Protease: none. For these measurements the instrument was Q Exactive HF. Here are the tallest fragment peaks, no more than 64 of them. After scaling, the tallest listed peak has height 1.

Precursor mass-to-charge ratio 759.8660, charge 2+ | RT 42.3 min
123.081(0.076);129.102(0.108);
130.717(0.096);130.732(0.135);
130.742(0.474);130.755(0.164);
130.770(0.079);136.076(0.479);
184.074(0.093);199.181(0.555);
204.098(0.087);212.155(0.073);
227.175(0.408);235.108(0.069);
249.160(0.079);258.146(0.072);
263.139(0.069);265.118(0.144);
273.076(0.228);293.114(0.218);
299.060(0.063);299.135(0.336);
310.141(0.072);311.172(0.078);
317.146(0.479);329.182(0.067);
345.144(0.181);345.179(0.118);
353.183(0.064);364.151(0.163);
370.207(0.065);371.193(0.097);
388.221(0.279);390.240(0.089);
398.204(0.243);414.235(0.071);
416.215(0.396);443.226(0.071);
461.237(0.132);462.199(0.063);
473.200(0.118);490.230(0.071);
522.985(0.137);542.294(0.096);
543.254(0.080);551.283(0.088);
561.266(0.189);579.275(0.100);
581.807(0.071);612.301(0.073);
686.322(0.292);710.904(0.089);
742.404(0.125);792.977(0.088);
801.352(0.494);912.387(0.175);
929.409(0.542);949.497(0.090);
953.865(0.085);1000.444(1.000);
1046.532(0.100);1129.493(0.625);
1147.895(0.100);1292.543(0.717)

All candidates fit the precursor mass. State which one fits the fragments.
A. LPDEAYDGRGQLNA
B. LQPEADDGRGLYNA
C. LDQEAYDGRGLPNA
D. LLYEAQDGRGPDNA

Select D (LLYEAQDGRGPDNA). Per candidate, the matched b and y ions number 1 for A, 1 for B, 2 for C and 11 for D.

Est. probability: 0.99
Fragment assignments: imm(Y) (136.08); a2 (199.18); y2 (204.10); b2 (227.18); internal YE-CO (265.12); internal YE (293.11); internal YEA (364.15); b3 (390.24); y5 (473.20); y7 (686.32); y8 (801.35); y9-NH3 (912.39); y9 (929.41); y10 (1000.44); b9 (1046.53); y11 (1129.49); y12 (1292.54)